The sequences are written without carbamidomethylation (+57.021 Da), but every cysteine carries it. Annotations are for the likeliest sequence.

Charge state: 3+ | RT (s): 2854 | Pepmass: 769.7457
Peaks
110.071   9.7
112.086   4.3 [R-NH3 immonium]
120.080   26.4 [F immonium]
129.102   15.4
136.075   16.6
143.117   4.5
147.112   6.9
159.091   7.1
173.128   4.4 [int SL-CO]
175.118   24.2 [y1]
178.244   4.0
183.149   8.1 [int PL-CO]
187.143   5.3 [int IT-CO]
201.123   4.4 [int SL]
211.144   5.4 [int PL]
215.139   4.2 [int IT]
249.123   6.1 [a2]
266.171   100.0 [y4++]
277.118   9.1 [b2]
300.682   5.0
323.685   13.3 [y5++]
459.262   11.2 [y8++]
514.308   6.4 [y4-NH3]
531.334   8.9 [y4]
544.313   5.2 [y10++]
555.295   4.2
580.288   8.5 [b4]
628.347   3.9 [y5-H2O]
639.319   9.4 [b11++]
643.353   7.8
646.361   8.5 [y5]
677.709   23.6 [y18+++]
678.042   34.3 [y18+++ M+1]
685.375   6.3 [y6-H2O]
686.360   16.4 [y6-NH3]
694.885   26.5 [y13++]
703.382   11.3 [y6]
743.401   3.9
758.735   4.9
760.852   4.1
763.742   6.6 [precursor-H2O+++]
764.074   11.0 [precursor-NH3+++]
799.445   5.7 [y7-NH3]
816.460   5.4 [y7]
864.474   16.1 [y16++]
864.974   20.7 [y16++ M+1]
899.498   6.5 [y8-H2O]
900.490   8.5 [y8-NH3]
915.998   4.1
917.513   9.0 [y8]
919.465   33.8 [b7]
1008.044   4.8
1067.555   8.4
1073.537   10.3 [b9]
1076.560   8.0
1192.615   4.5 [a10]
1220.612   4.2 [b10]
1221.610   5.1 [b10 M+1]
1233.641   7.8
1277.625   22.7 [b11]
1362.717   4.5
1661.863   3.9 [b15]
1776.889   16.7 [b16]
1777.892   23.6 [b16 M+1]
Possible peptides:
- FEFRPLEPGFGITIGN[Deamidated]SLRR | 99%
Formula: C106H163N29O29
Theoretical neutral mass: 2306.2172 Da
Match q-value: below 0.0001
From protein: DNA-directed RNA polymerase subunit alpha (rpoA, A0A2G8I966)
Residues: 24-43
Species: Prevotella intermedia
Observed mass: 2306.215 Da
Order not shown by the fragments: F1-E2, F3-R4, P5-E7, P8-G9, S17-R19

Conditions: The biological source of the sample is Prevotella intermedia ATCC 25611 = DSM 20706. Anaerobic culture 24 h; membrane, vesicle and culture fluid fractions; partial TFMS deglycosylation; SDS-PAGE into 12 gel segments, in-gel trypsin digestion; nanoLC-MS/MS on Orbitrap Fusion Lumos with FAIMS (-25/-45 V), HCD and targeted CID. Peptides were produced with trypsin as the protease. Tandem mass spectra were obtained on Orbitrap Fusion Lumos.